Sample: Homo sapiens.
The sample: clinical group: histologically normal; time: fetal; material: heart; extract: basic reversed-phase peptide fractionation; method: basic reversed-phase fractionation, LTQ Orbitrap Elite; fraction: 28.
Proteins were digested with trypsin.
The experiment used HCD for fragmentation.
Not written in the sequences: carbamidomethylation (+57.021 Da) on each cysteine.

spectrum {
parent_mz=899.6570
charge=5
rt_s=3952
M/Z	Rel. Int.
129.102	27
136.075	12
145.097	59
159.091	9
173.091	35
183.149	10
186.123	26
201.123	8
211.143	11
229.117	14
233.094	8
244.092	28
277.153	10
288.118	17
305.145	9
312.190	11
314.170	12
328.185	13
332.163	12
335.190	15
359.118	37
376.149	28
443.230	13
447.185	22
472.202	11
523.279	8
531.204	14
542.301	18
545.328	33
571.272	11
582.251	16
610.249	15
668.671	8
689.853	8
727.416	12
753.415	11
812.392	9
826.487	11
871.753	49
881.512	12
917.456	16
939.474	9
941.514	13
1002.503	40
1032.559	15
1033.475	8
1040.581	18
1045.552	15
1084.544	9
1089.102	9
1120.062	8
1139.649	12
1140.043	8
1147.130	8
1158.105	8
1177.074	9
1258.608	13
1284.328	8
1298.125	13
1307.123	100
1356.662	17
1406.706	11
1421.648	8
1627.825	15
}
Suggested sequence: TADQDLVVDVGKPLTMVVPYDAYPKAEAEWFKENEPLSTK [very likely, 90%]
Monoisotopic mass: 4493.2352 Da
Precursor error: +3.0 ppm
Explained intensity: 77%
Residues the ladder does not order: T1-A2, Q4-D5, V7-V17, D21-Y23, P24-E29, W30-F31, E33-E35, P36-L37, S38-K40
Peaks accounted for: 129.102 is y(1)-18 | 136.075 is Y immonium | 145.097 is a(2) | 159.091 is W immonium | 173.091 is b(2) | 183.149 is int(PL-28) | 186.123 is int(GK) | 201.123 is int(LS) | 211.143 is int(PL) | 229.117 is int(DL) | 233.094 is int(TM) | 244.092 is int(DQ) | 288.118 is b(3) | 312.190 is int(PLT) | 314.170 is int(VVD) | 328.185 is int(DLV) | 332.163 is int(TMV) | 335.190 is y(3) | 359.118 is int(DQD) | 376.149 is int(PYD) | 443.230 is int(PLTM) | 447.185 is int(PYDA) | 472.202 is int(DQDL) | 523.279 is y(9)^2 | 531.204 is b(5) | 542.301 is int(PLTMV) | 545.328 is y(5) | 610.249 is int(PYDAY) | 668.671 is y(17)^3 | 689.853 is y(11)^2 | 871.753 is y(22)^3 | 917.456 is y(8) | 1002.503 is y(17)^2 | 1045.552 is y(9) | 1120.062 is b(21)-18^2 | 1177.074 is y(20)^2 | 1258.608 is y(21)^2 | 1284.328 is y(34)^3 | 1298.125 is y(22)-18^2 | 1307.123 is y(22)^2 | 1356.662 is y(23)^2